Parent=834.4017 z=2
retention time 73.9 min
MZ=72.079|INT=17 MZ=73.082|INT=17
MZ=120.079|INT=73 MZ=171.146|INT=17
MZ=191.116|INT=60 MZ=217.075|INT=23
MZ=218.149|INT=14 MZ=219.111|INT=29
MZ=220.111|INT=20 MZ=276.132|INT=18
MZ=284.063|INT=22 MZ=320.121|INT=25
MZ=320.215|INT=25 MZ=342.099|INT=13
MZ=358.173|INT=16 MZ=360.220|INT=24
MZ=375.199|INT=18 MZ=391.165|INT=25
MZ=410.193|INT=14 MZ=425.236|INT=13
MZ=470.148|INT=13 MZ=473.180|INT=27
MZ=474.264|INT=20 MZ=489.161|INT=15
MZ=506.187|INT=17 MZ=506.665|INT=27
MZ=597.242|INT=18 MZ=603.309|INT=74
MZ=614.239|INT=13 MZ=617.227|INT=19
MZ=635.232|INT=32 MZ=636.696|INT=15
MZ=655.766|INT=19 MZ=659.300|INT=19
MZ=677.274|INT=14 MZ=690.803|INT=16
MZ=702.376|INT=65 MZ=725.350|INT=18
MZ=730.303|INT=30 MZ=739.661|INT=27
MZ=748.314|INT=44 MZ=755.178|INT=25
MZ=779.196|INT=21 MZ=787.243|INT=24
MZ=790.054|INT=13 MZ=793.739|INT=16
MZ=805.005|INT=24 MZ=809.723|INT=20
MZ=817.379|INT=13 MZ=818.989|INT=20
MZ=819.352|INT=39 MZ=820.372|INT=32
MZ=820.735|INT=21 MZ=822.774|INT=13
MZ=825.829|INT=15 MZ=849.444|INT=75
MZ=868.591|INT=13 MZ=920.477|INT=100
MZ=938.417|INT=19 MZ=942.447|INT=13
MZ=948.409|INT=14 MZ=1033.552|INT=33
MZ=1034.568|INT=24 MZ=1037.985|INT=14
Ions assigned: {"immonium V": 72.079, "immonium F": 120.079, "a2": 191.116, "y2": 218.149, "b2": 219.111, "b3": 276.132, "FGD internal": 320.121, "y4": 360.220, "b4": 391.165, "y6": 474.264, "b5": 506.187, "y7": 603.309, "b6-H2O": 617.227, "b6": 635.232, "y8": 702.376, "y15(2+)": 725.350, "b7-H2O": 730.303, "b7": 748.314, "b8": 819.352, "y9": 849.444, "y10": 920.477, "b9-H2O": 948.409, "y11": 1033.552}
Ranking:
#1 AFGDDELAFVEGGAAAK: 99%
PTMs: none; Calculated monoisotopic mass: 1666.7839 Da; Bond coverage: 12 of 16

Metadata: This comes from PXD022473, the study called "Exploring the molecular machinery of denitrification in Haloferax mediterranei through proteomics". Sample source (organism): Haloferax mediterranei ATCC 33500. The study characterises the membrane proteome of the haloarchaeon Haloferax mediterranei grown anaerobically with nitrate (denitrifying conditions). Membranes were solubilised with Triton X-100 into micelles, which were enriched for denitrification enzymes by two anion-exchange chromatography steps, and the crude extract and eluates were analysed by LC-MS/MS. Conditions of this sample: strain: R-4 (ATCC 33500); material: membrane fraction (detergent micelles); genotype: wild type; treatment: anaerobic with 50 mM nitrate (denitrifying); time: 6 days anaerobic incubation; medium: 20% salt water with 0.5% yeast extract; extract: Triton X-100 solubilised membrane proteins; method: reversed-phase peptide LC, positive ESI QTOF, Auto MS/MS. enzyme=trypsin. Frag. method: CID.